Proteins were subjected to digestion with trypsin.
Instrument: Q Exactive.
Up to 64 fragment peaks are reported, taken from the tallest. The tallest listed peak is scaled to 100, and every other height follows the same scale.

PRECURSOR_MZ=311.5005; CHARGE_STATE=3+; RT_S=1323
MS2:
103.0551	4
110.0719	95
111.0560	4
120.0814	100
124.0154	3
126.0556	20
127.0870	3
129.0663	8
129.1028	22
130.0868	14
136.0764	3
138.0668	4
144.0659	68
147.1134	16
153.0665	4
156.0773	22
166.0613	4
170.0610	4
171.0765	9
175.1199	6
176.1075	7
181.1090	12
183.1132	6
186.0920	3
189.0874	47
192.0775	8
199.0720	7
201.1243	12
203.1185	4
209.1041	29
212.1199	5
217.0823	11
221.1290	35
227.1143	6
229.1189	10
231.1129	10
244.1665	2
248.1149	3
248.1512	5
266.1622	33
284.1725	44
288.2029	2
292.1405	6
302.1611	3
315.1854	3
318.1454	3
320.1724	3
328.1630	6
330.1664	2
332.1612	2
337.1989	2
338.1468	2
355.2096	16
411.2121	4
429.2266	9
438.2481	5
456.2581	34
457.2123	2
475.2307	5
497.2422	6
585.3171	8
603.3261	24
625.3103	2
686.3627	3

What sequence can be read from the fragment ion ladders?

Precursor (3+) at m/z 311.5005: neutral mass 931.480 Da.

The y ladder begins at 19.018 (water plus a proton) and is read from the C-terminus:
y1 147.1134: +128.0956 = K
y2 284.1725: +137.0591 = H
y3 355.2096: +71.0371 = A
y4 456.2581: +101.0485 = T
y5 603.3261: +147.0680 = F
Intact peptide (MH+) less the final y ion: 329.16 = a gap of unknown composition

b series read N-terminus first; origin at a proton (1.007):
b2 229.1189: +228.1116 = a gap that fits D + L/I, or E + V, or M + P (order open)
b3 330.1664: +101.0475 = T

Partial sequence: {228.1116}TFTAHK.

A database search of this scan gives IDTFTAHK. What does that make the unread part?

ID accounts for the 228.1116 gap (calc. 228.111).
Peptide mass: 931.476 Da (calculated).

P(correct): 99%
Explained peaks: {"120.0814": "immonium F", "110.0719": "immonium H", "189.0874": "int. DT-CO", "284.1725": "y2", "456.2581": "y4", "266.1622": "y2-H2O", "209.1041": "int. AH", "603.3261": "y5", "129.1028": "y1-H2O", "147.1134": "y1", "355.2096": "y3", "130.0868": "y1-NH3", "181.1090": "int. AH-CO", "201.1243": "a2", "217.0823": "int. DT", "229.1189": "b2", "585.3171": "y5-H2O", "199.0720": "int. DT-H2O", "438.2481": "y4-H2O", "686.3627": "y6-H2O", "337.1989": "y3-H2O", "330.1664": "b3"}